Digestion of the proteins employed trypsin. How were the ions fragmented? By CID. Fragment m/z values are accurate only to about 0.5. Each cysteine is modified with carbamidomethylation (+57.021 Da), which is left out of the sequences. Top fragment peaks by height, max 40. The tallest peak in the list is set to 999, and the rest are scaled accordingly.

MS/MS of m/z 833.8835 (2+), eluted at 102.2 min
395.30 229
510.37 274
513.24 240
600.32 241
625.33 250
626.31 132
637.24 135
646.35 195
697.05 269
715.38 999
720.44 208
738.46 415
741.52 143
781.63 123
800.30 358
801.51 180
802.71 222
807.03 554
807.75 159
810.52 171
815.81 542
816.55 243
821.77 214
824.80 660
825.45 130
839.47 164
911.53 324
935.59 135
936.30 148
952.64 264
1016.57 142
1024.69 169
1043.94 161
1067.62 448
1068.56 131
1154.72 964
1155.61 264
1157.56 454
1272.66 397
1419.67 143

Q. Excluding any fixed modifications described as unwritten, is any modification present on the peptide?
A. Yes, the peptide carries cyclisation to pyroglutamate on the N-terminus.

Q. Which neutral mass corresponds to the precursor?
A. Mass (neutral) 1665.752 Da, computed as (m/z − 1.00728) × 2.

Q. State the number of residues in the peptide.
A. It contains 14 residues.

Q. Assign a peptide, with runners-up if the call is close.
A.
- (pyro)-QYTHSDITLDDFTK (0.99)

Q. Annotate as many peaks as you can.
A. 395.30 is y3; 510.37 is y4; 513.24 is b4; 600.32 is b5; 625.33 is y5; 626.31 is y5+i; 646.35 is y11(2+); 697.05 is y12(2+); 715.38 is b6; 720.44 is y6-18; 738.46 is y6; 810.52 is b7-18; 824.80 is parent-18(2+); 839.47 is y7; 911.53 is b8-18; 935.59 is y8-17; 952.64 is y8; 1067.62 is y9; 1068.56 is y9+i; 1154.72 is y10; 1155.61 is y10+i; 1157.56 is b10; 1272.66 is b11; 1419.67 is b12